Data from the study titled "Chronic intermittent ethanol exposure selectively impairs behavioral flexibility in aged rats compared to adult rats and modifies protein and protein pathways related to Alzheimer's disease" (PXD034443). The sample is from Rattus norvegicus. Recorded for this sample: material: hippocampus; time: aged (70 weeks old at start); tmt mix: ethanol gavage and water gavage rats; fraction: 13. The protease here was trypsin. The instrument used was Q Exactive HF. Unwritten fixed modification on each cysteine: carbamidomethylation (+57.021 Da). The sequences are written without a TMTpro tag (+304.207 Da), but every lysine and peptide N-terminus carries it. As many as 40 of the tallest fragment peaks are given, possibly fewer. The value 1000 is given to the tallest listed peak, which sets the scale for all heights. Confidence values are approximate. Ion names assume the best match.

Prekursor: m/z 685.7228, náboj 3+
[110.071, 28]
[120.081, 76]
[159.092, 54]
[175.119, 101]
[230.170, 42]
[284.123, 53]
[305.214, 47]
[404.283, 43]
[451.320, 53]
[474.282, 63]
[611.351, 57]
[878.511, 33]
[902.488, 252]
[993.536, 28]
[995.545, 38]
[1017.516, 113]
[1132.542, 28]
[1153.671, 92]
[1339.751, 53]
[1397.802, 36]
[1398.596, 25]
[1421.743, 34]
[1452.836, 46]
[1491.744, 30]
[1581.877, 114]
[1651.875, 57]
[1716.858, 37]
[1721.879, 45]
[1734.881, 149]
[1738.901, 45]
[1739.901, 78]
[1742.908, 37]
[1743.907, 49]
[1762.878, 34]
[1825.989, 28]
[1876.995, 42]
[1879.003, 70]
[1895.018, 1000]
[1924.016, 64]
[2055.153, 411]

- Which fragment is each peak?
  159.092 (Imm-W), 175.119 (y1), 305.214 (tag ion), 404.283 (b1), 474.282 (y3), 902.488 (y6), 1017.516 (y7), 1132.542 (y8), 1153.671 (b5), 1339.751 (b6), 1452.836 (b7), 1581.877 (b8), 1651.875 (y10), 2055.153 (precursor)

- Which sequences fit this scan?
  VSKDDWLEWLR [firm, 99%]

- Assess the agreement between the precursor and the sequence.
  The error is +1.0 ppm, given a calculated m/z of 685.7221.

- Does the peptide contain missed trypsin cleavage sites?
  1, C-terminal to K3.

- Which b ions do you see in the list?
  b1, b5, b6, b7 and b8.